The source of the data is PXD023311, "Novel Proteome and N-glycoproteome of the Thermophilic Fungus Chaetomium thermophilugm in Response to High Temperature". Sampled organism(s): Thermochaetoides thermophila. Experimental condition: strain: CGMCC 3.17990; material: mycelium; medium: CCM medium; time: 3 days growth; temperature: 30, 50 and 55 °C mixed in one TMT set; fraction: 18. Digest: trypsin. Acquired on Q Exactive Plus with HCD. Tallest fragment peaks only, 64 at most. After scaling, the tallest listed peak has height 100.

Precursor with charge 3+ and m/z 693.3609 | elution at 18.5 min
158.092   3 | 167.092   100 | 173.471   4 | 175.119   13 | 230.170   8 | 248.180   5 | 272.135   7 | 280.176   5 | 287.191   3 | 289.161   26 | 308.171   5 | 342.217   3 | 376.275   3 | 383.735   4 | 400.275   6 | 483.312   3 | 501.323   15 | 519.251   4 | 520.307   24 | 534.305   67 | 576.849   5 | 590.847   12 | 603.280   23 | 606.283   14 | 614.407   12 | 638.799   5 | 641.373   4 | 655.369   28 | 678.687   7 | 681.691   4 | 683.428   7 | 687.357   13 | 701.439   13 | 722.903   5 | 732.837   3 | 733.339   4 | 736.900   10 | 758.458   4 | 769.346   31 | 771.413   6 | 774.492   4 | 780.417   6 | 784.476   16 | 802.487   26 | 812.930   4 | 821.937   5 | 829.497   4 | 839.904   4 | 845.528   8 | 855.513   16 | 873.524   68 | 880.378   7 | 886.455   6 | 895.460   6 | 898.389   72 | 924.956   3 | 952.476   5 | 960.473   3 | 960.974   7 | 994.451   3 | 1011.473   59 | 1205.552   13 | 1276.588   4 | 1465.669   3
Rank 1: (tmt)-GITISTAH(cam)IEYSTENR (confidence 90%)
Calculated mass: 2077.0643 Da
Precursor mass error: -1.6 ppm
Matched intensity: 78%
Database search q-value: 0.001
Source protein: Elongation factor Tu (CTHT_0065730, G0SGB5)
Organism: Chaetomium thermophilum
Precursor neutral mass: 2077.061 Da
Fragment annotation: 158.09 -> y1-NH3 | 175.12 -> y1 | 230.17 -> intact tag | 272.14 -> y2-NH3 | 280.18 -> H(cam)I-CO internal | 287.19 -> b1 | 289.16 -> y2 | 308.17 -> H(cam)I internal | 400.28 -> b2 | 483.31 -> b3-H2O | 501.32 -> b3 | 519.25 -> y4 | 534.31 -> b8²⁺ | 590.85 -> b9²⁺ | 603.28 -> y9²⁺ | 606.28 -> y5 | 614.41 -> b4 | 638.80 -> y10²⁺ | 655.37 -> b10²⁺ | 683.43 -> b5-H2O | 687.36 -> p-H2O³⁺ | 701.44 -> b5 | 732.84 -> y12²⁺ | 733.34 -> y12²⁺ iso1 | 736.90 -> b11²⁺ | 769.35 -> y6 | 771.41 -> b12-H2O²⁺ | 774.49 -> a6 | 780.42 -> b12²⁺ | 784.48 -> b6-H2O | 802.49 -> b6 | 821.94 -> b13-H2O²⁺ | 839.90 -> y14²⁺ | 845.53 -> a7 | 855.51 -> b7-H2O | 873.52 -> b7 | 880.38 -> y7-H2O | 886.46 -> b14-H2O²⁺ | 895.46 -> b14²⁺ | 898.39 -> y7 | 952.48 -> b15²⁺ | 994.45 -> y8-NH3 | 1011.47 -> y8 | 1205.55 -> y9 | 1276.59 -> y10